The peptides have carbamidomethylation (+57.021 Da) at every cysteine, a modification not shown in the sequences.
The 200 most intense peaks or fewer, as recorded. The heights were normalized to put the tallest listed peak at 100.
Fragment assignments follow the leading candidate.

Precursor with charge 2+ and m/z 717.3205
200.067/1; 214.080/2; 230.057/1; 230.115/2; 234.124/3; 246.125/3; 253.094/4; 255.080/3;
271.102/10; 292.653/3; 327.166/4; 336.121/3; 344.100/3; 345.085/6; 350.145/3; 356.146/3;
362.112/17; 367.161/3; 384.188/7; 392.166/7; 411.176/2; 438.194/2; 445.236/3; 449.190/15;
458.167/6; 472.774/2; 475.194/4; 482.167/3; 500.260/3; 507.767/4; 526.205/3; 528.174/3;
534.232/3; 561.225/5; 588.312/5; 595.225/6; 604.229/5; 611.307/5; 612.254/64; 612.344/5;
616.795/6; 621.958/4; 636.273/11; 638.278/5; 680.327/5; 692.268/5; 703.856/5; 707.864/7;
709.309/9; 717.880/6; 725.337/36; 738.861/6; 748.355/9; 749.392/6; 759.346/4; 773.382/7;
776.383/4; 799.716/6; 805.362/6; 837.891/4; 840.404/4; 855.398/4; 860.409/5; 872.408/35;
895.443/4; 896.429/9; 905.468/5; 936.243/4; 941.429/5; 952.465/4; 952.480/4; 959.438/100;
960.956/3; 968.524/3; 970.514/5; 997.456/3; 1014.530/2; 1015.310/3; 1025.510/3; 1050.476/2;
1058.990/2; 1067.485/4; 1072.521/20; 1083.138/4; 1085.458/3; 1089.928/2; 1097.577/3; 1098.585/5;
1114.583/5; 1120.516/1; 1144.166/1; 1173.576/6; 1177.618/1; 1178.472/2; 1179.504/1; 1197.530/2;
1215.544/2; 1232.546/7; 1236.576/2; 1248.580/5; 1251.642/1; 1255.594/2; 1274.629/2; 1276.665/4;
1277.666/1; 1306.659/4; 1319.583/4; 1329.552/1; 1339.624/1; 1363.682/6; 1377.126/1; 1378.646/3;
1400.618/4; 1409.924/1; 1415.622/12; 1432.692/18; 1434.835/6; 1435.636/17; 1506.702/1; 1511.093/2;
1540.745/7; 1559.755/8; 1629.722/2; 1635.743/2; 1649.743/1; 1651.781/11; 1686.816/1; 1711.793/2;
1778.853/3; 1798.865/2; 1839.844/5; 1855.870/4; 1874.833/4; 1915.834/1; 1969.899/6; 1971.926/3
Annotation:
344.100 b3-H2O
345.085 b3-NH3
362.112 b3
392.166 y3
449.190 y4
458.167 b4-NH3
475.194 b4
595.225 y5-NH3
612.254 y5
692.268 b6-NH3
725.337 y6
872.408 y7
941.429 y8-H2O
959.438 y8
1072.521 y9
1232.546 y10
1319.583 y11
Top candidate: NSCISFIYGGCR, probability 99%
Chemical formula: C60H92N18O19S2
Monoisotopic mass: 1432.6228 Da
Precursor error: +2.6 ppm
Share of listed intensity explained: 41%
Backbone bonds with an ion: 9 of 11
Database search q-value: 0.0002
From protein: Kunitz-type protease inhibitor 2 (Spint2, Q9WU03)
Location: 156-167
Stretches of unproven order: G10-R12

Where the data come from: Material from Mus musculus was analysed. Experimental condition: treatment: proximity-dependent biotinylation of Lima1 interactors; extract: anti-biotin antibody enrichment of biotinylated peptides. Protein digestion was performed with trypsin. Note that the instrument was timsTOF Pro. These are deconvoluted peaks, so an ion of higher charge, the precursor included, can appear at its 1+ m/z.